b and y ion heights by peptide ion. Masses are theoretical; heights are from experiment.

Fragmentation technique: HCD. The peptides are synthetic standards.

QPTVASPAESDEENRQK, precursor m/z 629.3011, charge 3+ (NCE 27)
#1 147.113 0.01 "y1"
#2 226.119 0.01 "b2"
#3 273.161 0.01 "y4++"
#4 275.171 0.01 "y2"
#5 327.166 0.01 "b3"
#6 337.683 0.01 "y5++"
#7 402.204 0.04 "y6++"
#8 431.272 0.01 "y3"
#9 459.717 0.01 "y7++"
#10 503.233 0.03 "y8++"
#11 545.315 0.01 "y4"
#12 567.755 0.02 "y9++"
#13 603.273 0.02 "y10++"
#14 651.800 0.38 "y11++"
#15 674.358 0.02 "y5"
#16 695.316 0.52 "y12++"
#17 730.834 1.00 "y13++"
#18 780.368 0.10 "y14++"
#19 803.401 0.03 "y6"
#20 830.892 0.19 "y15++"
#21 870.395 0.02 "b16++"
#22 918.428 0.02 "y7"
#23 1005.460 0.04 "y8"
#24 1134.502 0.01 "y9"
#25 1205.539 0.01 "y10"
#26 1302.592 0.01 "y11"

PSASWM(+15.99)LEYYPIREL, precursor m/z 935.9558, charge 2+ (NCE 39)
#1 132.102 0.22 "y1"
#2 185.092 0.96 "b2"
#3 256.129 0.58 "b3"
#4 343.161 0.44 "b4"
#5 417.246 0.26 "y3"
#6 627.382 1.00 "y5"
#7 790.446 0.48 "y6"
#8 953.509 0.79 "y7"
#9 1082.552 0.74 "y8"
#10 1195.636 0.86 "y9"

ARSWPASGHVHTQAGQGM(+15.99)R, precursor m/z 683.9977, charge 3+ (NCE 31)
#1 175.119 0.09 "y1"
#2 475.733 1.00 "b9++"
#3 501.233 0.67 "y9++"
#4 525.267 0.31 "b10++"
#5 550.767 0.14 "y10++"
#6 593.797 0.65 "b11++"
#7 635.293 0.44 "y6"
#8 644.321 0.12 "b12++"
#9 708.350 0.13 "b13++"
#10 743.869 0.26 "b14++"
#11 763.352 0.29 "y7"
#12 775.368 0.09 "y15++"
#13 813.400 0.49 "b8"
#14 836.409 0.09 "b16++"
#15 864.399 0.61 "y8"
#16 938.437 0.36 "b18++"
#17 950.459 0.43 "b9"
#18 1001.458 0.29 "y9"
#19 1049.528 0.88 "b10"